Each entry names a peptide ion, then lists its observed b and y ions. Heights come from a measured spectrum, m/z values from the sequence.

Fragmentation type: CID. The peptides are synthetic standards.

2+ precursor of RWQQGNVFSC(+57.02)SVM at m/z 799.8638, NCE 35
249.127	32	y2
471.246	9	b3
496.189	5	y4
552.273	18	b9^2+
583.221	9	y5
599.305	9	b4
632.288	50	b10^2+
675.804	18	b11^2+
725.338	100	b12^2+
730.290	27	y6
770.369	14	b6
829.358	5	y7
869.438	45	b7
1016.506	32	b8
1103.538	14	b9
1128.481	5	y10
1263.569	14	b10
1350.601	5	b11

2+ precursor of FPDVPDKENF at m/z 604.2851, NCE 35
245.128	5	b2
280.129	2	y2
360.155	19	b3
375.177	7	y6^2+
459.224	46	b4
464.724	2	b8^2+
521.746	14	b9^2+
530.751	45	y9^2+
537.267	4	y4
556.277	2	b5
652.294	2	y5
671.304	4	b6
749.346	100	y6
799.398	3	b7
848.415	10	y7
928.441	4	b8
963.442	16	y8
1042.484	4	b9
1060.495	2	y9

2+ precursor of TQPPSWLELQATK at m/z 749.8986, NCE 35
230.114	2	b2
635.346	100	y11^2+
1172.631	1	y10
1269.684	14	y11

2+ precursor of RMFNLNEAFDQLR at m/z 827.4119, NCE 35
288.203	4	y2
375.201	2	y6^2+
388.697	6	b6^2+
416.262	71	y3
435.217	4	b3
439.722	4	y7^2+
453.219	6	b7^2+
488.737	2	b8^2+
496.743	12	y8^2+
531.289	8	y4
549.260	8	b4
553.285	8	y9^2+
562.271	4	b9^2+
610.307	12	y10^2+
619.785	14	b10^2+
662.344	12	b5
678.357	10	y5
683.814	14	b11^2+
740.356	14	b12^2+
749.394	31	y6
776.387	20	b6
878.437	6	y7
905.430	25	b7
976.467	12	b8
992.480	6	y8
1105.564	4	y9
1123.535	12	b9
1219.607	4	y10
1238.562	100	b10
1366.675	10	y11
1479.705	6	b12
1497.715	6	y12

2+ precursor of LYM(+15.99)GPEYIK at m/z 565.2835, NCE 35
260.197	3	y2
276.655	1	y4^2+
277.155	19	b2
325.181	1	y5^2+
423.260	8	y3
424.190	26	b3
427.210	31	y7^2+
481.212	5	b4
508.742	33	y8^2+
552.303	2	y4
649.356	12	y5
706.377	87	y6
707.307	27	b6
853.412	100	y7
870.370	5	b7
983.454	10	b8
1016.476	4	y8

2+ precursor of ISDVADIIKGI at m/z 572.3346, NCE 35
189.123	13	y2
201.123	10	b2
316.150	18	b3
317.218	49	y3
329.710	4	y6^2+
365.229	1	y7^2+
415.219	27	b4
430.302	35	y4
472.277	6	y9^2+
478.277	10	b9^2+
486.256	35	b5
506.787	38	b10^2+
515.793	19	y10^2+
543.386	40	y5
601.283	18	b6
658.413	49	y6
714.367	54	b7
729.451	100	y7
827.451	79	b8
828.519	37	y8
943.546	49	y9
955.546	38	b9
1012.567	16	b10
1030.578	20	y10

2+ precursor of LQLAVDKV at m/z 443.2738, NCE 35
242.150	57	b2
246.181	7	y2
322.703	1	y6^2+
355.234	19	b3
361.208	8	y3
384.734	40	b7^2+
386.732	6	y7^2+
426.271	25	b4
460.277	12	y4
525.340	10	b5
531.314	35	y5
640.366	15	b6
644.398	100	y6
768.461	16	b7
772.456	4	y7

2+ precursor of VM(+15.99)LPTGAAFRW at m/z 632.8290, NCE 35
205.097	30	y1
247.111	28	b2
354.185	5	y6^2+
360.195	41	b3
361.198	16	y2
404.709	3	y7^2+
453.235	9	y8^2+
457.248	7	b4
508.267	18	y3
509.777	40	y9^2+
530.784	89	b10^2+
558.296	10	b5
579.304	14	y4
583.295	14	y10^2+
615.317	67	b6
650.341	8	y5
686.354	10	b7
707.362	7	y6
757.391	8	b8
808.410	7	y7
904.460	7	b9
905.463	100	y8
1018.547	33	y9
1060.561	45	b10

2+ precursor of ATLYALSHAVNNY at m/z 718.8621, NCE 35
296.124	6	y2
410.167	27	y3
449.239	1	b4
464.748	2	b9^2+
509.235	2	y4
514.282	12	b10^2+
520.277	2	b5
571.304	8	b11^2+
580.273	1	y5
628.325	55	b12^2+
633.361	3	b6
804.363	4	y7
857.452	4	b8
917.448	3	y8
928.489	12	b9
988.485	2	y9
1027.557	100	b10
1141.600	17	b11
1151.548	1	y10
1255.643	1	b12

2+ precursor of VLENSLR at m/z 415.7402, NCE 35
175.119	2	y1
213.160	33	b2
288.203	2	y2
309.664	1	y5^2+
342.202	5	b3
366.206	6	y6^2+
375.235	3	y3
456.245	1	b4
489.278	17	y4
618.321	100	y5
731.405	8	y6

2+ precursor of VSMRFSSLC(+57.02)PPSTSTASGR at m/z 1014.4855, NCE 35
390.210	2	y4
432.215	1	y9^2+
474.249	9	b4
480.741	2	y10^2+
491.257	3	y5
534.752	1	b9^2+
560.756	2	y11^2+
578.289	6	y6
617.298	3	y12^2+
621.318	2	b5
660.814	2	y13^2+
675.321	1	b12^2+
679.337	6	y7
708.350	5	b6
725.844	3	b13^2+
766.369	6	y8
769.361	3	b14^2+
777.865	3	y15^2+
795.382	4	b7
819.884	3	b15^2+
855.915	4	y16^2+
863.422	8	y9
898.919	4	b17^2+
908.466	14	b8
921.435	11	y17^2+
927.430	2	b18^2+
960.474	100	y10
964.951	6	y18^2+
1068.496	41	b9
1120.505	27	y11
1165.549	4	b10
1233.589	9	y12
1262.602	1	b11
1320.621	11	y13
1349.634	5	b12
1407.653	15	y14
1450.682	4	b13
1537.714	5	b14
1554.722	16	y15
1638.761	2	b15
1709.799	5	b16
1796.831	1	b17
1853.852	7	b18